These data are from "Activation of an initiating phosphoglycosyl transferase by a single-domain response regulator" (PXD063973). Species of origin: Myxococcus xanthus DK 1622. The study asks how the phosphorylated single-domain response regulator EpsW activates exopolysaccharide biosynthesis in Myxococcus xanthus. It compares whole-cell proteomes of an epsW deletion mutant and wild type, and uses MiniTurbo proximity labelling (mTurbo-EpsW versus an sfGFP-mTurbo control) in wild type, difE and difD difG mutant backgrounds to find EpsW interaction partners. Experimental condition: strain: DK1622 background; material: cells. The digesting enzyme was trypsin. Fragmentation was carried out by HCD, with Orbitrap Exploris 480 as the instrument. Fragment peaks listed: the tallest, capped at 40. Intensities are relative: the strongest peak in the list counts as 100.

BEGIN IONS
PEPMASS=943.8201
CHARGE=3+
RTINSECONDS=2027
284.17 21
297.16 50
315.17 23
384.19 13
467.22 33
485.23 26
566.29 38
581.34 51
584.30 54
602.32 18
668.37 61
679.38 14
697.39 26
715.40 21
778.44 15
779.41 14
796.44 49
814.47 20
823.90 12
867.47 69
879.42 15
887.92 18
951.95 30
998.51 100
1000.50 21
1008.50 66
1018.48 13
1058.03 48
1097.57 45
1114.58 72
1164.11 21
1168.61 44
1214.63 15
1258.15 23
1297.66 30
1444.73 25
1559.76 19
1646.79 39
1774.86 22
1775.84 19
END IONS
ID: AATASTVLVLQQSDFEAVMAQSPSLHK
Chance of being right: 0.99
Molecular formula: C123H201N33O41S
Mass error: +0.2 ppm
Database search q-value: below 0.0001
Source protein: Cyclic nucleotide-binding domain protein (MXAN_6248, Q1CYZ6)
Ions assigned: y2 at 284.17 | b4-H2O at 297.16 | b4 at 315.17 | b5-H2O at 384.19 | b6-H2O at 485.23 | y5 at 581.34 | b7-H2O at 584.30 | b7 at 602.32 | y6 at 668.37 | b8-H2O at 697.39 | b8 at 715.40 | b9 at 814.47 | y15++ at 823.90 | y8 at 867.47 | y16-NH3++ at 879.42 | y16++ at 887.92 | y17++ at 951.95 | y9 at 998.51 | y18++ at 1008.50 | y19++ at 1058.03 | y10 at 1097.57 | y20++ at 1114.58 | y21++ at 1164.11 | y11 at 1168.61 | y22++ at 1214.63 | y23++ at 1258.15 | y12 at 1297.66 | y13 at 1444.73 | y14 at 1559.76 | y15 at 1646.79 | y16 at 1774.86